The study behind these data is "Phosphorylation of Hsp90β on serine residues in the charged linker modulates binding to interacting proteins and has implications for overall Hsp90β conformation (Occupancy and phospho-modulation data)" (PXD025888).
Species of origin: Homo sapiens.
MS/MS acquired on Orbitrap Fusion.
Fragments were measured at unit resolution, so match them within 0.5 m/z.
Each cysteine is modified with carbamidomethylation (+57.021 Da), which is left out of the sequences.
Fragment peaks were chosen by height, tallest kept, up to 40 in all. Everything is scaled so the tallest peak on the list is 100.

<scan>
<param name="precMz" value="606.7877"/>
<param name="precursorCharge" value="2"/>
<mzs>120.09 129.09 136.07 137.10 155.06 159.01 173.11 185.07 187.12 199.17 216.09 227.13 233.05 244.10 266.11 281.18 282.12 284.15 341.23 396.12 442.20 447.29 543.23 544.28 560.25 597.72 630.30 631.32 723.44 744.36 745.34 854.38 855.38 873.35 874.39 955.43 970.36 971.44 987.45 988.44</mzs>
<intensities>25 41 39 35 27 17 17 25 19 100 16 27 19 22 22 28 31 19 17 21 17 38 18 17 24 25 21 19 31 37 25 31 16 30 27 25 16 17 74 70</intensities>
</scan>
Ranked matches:
  AGETMYLYEK[+8.0142] (almost certain, 99%)
PTMs: a heavy SILAC label on K10 | Formula: C48[13C]6H81N9[15N]2O18S | Bond coverage: 8 of 9 | From protein: Protein ECT2 (ECT2, Q9H8V3) | Organism: Homo sapiens | Residues whose order the peaks leave open: A1-G2
Identified fragments: 155.06 = y1, 284.15 = y2, 447.29 = y3, 560.25 = y4, 723.44 = y5, 854.38 = y6, 955.43 = y7, 129.09 = b2, 266.11 = y2-H2O, 341.23 = b4-H2O, 543.23 = y4-NH3 or y8++, 597.72 = precursor-H2O++, 136.07 = imm Y, 855.38 = y6 isotope